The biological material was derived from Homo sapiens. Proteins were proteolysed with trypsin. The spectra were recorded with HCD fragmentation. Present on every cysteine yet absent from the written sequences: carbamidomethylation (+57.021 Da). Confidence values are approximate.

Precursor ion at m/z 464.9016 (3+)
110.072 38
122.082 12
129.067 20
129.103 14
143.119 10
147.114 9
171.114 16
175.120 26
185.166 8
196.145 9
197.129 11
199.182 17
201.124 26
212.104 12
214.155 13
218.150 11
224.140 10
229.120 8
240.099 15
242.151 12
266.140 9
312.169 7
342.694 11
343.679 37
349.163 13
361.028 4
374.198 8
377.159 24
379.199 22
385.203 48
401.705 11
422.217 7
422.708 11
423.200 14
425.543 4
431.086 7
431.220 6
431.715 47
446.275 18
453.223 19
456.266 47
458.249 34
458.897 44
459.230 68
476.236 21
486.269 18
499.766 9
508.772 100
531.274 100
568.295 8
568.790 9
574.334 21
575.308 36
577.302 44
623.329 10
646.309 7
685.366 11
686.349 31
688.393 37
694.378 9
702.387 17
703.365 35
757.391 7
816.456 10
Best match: (pyro)-QQHTLRDPMQR (very high, 99%)
Formula: C57H93N21O18S | Calculated mass: 1391.6728 Da | Share of listed intensity explained: 52% | Precursor neutral mass: 1391.683 Da
What each peak is:
* 508.772 = y8(2+)
* 531.274 = y4
* 459.230 = precursor-NH3(3+)
* 385.203 = y9(3+)
* 431.715 = b7(2+)
* 577.302 = y9(2+)
* 458.897 = precursor-H2O(3+)
* 110.072 = immonium H
* 458.249 = y7(2+)
* 175.120 = y1
* 377.159 = b3
* 486.269 = int(TLRD)
* 240.099 = b2
* 423.200 = b7-NH3(2+)
* 349.163 = a3
* 212.104 = a2
* 422.708 = b7-H2O(2+)
* 401.705 = y6(2+)
* 499.766 = y8-H2O(2+)
* 266.140 = y4(2+)
* 568.790 = y9-NH3(2+)
* 374.198 = b6(2+)
* 568.295 = y9-H2O(2+)